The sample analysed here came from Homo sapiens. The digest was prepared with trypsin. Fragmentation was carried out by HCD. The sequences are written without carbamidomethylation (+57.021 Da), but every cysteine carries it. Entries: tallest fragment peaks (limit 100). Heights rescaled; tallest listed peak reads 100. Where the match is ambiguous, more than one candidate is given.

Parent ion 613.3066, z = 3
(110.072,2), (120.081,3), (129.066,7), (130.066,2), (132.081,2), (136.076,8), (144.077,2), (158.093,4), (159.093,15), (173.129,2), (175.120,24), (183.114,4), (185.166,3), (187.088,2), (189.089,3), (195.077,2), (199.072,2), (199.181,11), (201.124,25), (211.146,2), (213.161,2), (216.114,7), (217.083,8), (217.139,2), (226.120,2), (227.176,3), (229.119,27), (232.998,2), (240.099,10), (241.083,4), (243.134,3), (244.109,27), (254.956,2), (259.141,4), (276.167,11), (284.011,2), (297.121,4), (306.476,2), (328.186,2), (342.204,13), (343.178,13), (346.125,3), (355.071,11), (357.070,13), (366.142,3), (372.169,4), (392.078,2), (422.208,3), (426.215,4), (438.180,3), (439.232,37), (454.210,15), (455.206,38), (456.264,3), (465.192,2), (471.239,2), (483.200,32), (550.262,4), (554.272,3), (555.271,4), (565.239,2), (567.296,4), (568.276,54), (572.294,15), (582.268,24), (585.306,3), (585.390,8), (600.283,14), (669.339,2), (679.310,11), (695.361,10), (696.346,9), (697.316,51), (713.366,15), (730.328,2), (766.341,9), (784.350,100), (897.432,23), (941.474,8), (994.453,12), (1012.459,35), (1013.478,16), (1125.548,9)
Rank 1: EQGWVLIDLSEEYTR [99%]
Mods: none; Molecular formula: C82H124N20O28; Monoisotopic mass: 1836.8894 Da; Precursor mass error: +4.7 ppm; Share of listed intensity explained: 79%; Bonds covered: 10 of 14; Species: Homo sapiens; Residues whose order the peaks leave open: E1-V5
Peak assignments: 136.076 = Y immonium, 158.093 = y1-NH3+, 159.093 = W immonium, 173.129 = internal LS-CO, 175.120 = y1+, 183.114 = internal LS-H2O, 185.166 = internal VL-CO, 189.089 = internal SE-CO, 199.072 = internal SE-H2O, 199.181 = internal LI-CO, 201.124 = internal LS, 213.161 = internal VL, 216.114 = internal GW-CO, 217.083 = internal SE, 227.176 = internal LI, 229.119 = internal ID, 240.099 = b2-H2O+, 241.083 = b2-NH3+, 244.109 = internal GW, 259.141 = y2-NH3+, 276.167 = y2+, 297.121 = b3-H2O+, 342.204 = internal LID, 343.178 = internal GWV, 346.125 = internal SEE, 372.169 = internal QGW, 422.208 = y3-NH3+, 439.232 = y3+, 456.264 = internal GWVL, 471.239 = internal QGWV, 483.200 = b4-H2O+, 550.262 = y4-H2O+, 554.272 = y9-H2O++, 568.276 = y4+, 582.268 = b5-H2O+, 600.283 = b5+, 679.310 = y5-H2O+, 695.361 = b6-H2O+, 696.346 = b6-NH3+, 697.316 = y5+, 713.366 = b6+, 766.341 = y6-H2O+, 784.350 = y6+, 897.432 = y7+, 941.474 = b8+, 994.453 = y8-H2O+, 1012.459 = y8+, 1125.548 = y9+